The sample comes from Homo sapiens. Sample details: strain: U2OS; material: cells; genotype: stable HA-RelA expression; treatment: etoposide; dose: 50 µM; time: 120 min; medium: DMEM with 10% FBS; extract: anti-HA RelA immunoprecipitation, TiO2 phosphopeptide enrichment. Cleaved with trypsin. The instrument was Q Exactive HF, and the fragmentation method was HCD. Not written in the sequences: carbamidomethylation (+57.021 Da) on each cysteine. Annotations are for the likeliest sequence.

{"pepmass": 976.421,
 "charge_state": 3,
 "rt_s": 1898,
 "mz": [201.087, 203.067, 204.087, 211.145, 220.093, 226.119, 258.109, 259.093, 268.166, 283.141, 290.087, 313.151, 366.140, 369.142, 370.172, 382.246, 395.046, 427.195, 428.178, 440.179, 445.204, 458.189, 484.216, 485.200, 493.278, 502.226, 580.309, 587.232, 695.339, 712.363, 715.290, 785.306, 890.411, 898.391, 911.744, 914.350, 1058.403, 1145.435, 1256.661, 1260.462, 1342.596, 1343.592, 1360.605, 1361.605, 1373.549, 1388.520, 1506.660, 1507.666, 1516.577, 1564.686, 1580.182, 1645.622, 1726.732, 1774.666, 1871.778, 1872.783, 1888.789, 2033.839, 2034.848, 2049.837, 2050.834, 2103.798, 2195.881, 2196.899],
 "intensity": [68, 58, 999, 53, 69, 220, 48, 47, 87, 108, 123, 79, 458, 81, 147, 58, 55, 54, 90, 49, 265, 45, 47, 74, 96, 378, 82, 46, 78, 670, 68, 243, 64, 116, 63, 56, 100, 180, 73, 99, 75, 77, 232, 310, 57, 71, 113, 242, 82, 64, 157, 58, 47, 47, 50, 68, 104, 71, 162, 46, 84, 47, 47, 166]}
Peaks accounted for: y2 +SN at 220.093, y4 +PQ at 445.204, y5 +G at 502.226, y7 +PL at 712.363, b5 at 458.189, b6 +E at 587.232, b7 +Q at 715.290, y2-NH3 at 203.067, y4-H2O at 427.195, y4-NH3 at 428.178, y5-H2O at 484.216, y5-NH3 at 485.200, y7-NH3 at 695.339, b5-H2O at 440.179, internal-PLG at 268.166, internal-GPQ at 283.141, internal-PQS at 313.151, internal-GPQS at 370.172, internal-PLGPQ at 493.278, internal-PLGPQS at 580.309
Sequence: GAAEEEQQDSGSEPRGDEDDIPLGPQSN, 90%
Modified residues: none
Monoisotopic mass: 2926.2337 Da
Intensity explained: 31%
Cleavages seen: 7 of 27
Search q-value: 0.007
Taxon: Homo sapiens
Precursor neutral mass: 2926.241 Da
Cleavage: one end was not made by the enzyme
Residues whose order the peaks leave open: G1-E5, Q8-I21, P22-L23, P25-Q26, S27-N28